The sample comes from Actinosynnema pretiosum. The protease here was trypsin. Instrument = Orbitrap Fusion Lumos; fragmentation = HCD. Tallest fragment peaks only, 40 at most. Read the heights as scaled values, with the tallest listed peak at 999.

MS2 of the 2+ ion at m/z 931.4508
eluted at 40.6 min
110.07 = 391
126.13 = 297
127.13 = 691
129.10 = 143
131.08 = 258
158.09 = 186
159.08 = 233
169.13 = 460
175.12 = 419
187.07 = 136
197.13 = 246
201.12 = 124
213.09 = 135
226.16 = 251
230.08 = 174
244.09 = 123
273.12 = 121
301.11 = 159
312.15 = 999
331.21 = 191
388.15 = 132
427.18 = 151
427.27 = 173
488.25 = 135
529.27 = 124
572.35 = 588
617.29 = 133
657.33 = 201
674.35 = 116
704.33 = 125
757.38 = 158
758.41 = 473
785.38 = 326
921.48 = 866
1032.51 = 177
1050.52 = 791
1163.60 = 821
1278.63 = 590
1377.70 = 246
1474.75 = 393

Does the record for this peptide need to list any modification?
No, none to report.

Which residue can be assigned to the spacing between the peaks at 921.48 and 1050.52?
A difference of 129.04 is observed; it matches glutamate (E), residue mass 129.04.

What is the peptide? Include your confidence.
1. SANDPVDIEYGEGALGVR	firm, 99%

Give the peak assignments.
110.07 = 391 ?
126.13 = 297 ?
127.13 = 691 ?
129.10 = 143 ?
131.08 = 258 a2
158.09 = 186 y1-NH3
159.08 = 233 b2
169.13 = 460 int PV-CO
175.12 = 419 y1
187.07 = 136 int GE
197.13 = 246 int PV
201.12 = 124 ?
213.09 = 135 int DP
226.16 = 251 ?
230.08 = 174 int ND
244.09 = 123 int GEG
273.12 = 121 b3
301.11 = 159 int AND
312.15 = 999 int DPV
331.21 = 191 y3
388.15 = 132 b4
427.18 = 151 int DPVD
427.27 = 173 y4-NH3
488.25 = 135 ?
529.27 = 124 ?
572.35 = 588 y6
617.29 = 133 ?
657.33 = 201 ?
674.35 = 116 ?
704.33 = 125 ?
757.38 = 158 ?
758.41 = 473 y8
785.38 = 326 ?
921.48 = 866 y9
1032.51 = 177 y10-H2O
1050.52 = 791 y10
1163.60 = 821 y11
1278.63 = 590 y12
1377.70 = 246 y13
1474.75 = 393 y14

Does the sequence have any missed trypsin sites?
No missed sites.

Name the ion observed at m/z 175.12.
The signal at m/z 175.12 is annotated y1: the last residue (R), charge 1+.

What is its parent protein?
Lsr2 DNA-binding domain-containing protein (KCV87_00730, A0AA45L7X4), residues 590 to 607.